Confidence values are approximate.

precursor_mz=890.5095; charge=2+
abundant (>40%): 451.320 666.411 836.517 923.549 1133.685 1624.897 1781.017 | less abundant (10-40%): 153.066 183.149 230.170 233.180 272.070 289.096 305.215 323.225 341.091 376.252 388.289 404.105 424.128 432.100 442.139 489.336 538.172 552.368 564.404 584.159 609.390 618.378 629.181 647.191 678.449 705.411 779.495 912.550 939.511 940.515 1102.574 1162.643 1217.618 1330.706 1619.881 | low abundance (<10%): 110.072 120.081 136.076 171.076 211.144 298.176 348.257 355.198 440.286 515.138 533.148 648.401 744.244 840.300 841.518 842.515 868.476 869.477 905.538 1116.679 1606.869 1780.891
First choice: [+304.2071]-ALESYAYNIK[+304.2071] - 99%
Modifications: a TMTpro tag on the N-terminus and a TMTpro tag on K10 | Molecular formula: C70[13C]14H132N14[15N]4O23 | Monoisotopic mass: 1779.0064 Da | Bonds covered: 9 of 9 | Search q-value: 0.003 | Organism: Python bivittatus | Neutral mass: 1779.004 Da | Stretches of unproven order: none
Fragment annotation: y1 451.32; b1 376.25; whole tag 305.22; b3 618.38; y3 678.45; y2 564.40; b4 705.41; b7 1102.57; b2 489.34; b6 939.51; y5 912.55; y7 1162.64; a1 348.26; Y immonium 136.08; b5 868.48; y4 841.52

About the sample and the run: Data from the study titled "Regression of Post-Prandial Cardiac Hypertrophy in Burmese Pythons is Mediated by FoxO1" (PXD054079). The sample is from Python bivittatus. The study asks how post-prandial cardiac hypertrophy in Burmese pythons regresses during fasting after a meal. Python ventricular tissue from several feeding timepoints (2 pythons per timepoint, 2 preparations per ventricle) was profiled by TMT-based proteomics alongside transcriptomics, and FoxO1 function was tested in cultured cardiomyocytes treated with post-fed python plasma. Conditions of this sample: material: heart ventricle tissue; mixed: pooled feeding timepoints (TMT multiplex). Cleavage enzyme: trypsin. Acquisition instrument: Q Exactive HF-X. Fragment peaks have been charge-reduced to 1+ wherever their charge could be determined.